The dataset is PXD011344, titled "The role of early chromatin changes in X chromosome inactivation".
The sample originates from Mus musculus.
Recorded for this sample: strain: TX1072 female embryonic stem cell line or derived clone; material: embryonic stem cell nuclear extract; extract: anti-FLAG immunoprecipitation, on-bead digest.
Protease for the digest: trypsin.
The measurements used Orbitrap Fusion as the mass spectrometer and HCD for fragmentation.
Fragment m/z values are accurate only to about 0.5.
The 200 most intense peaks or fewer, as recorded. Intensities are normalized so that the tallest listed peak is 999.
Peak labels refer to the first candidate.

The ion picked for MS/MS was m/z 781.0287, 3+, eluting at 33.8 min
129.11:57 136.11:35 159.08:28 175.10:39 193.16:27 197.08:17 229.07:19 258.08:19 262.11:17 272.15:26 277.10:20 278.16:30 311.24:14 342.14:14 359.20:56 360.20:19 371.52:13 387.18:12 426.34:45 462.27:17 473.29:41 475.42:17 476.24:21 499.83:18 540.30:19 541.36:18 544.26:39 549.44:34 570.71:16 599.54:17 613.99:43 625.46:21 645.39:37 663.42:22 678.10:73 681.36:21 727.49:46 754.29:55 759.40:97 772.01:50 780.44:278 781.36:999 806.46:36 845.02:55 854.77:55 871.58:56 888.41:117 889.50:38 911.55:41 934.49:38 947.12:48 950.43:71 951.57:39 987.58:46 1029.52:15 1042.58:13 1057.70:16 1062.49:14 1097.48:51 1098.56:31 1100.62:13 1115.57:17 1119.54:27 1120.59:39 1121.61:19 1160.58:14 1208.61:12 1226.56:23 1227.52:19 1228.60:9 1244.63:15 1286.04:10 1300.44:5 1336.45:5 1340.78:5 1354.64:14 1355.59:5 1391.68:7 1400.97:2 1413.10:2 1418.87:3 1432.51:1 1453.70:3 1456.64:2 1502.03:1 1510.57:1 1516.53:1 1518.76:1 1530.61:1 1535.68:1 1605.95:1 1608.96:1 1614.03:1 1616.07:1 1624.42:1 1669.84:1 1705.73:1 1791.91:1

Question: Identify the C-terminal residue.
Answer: Arginine (R)

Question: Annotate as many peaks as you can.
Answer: y1 +R (175.10) | y2 +S (262.11) | y3 +P (359.20) | y4 +N (473.29) | y5 +A (544.26) | y6 +T (645.39) | y7 +N (759.40) | y8 +E (888.41) | y9 +V (987.58) | y10 +Q (1115.57) | y11 +E (1244.63) | y12 +F (1391.68) | b6 (754.29) | b7^2 +P (426.34) | b8 +V (950.43) | b9 +F (1097.48) | b10 +E (1226.56) | b10^2 (613.99) | b11 +Q (1354.64) | b11^2 (678.10) | b12 +V (1453.70) | b12^2 (727.49) | y3-NH3 (342.14) | y18-H2O^2 (1029.52) | b10-H2O (1208.61) | b11-H2O (1336.45) | y3 isotope (360.20) | y8 isotope (889.50) | b8 isotope (951.57) | b9 isotope (1098.56) | b10 isotope (1227.52) | b11 isotope (1355.59)

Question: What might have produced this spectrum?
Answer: KHEDDEPVFEQVENTANPSR
Probability correct: 99%

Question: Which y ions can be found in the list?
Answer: y1, y2, y3, y4, y5, y6, y7, y8, y9, y10, y11 and y12.

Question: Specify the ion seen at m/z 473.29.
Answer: The peak at m/z 473.29 is y4: the last 4 residues (NPSR), charge 1+.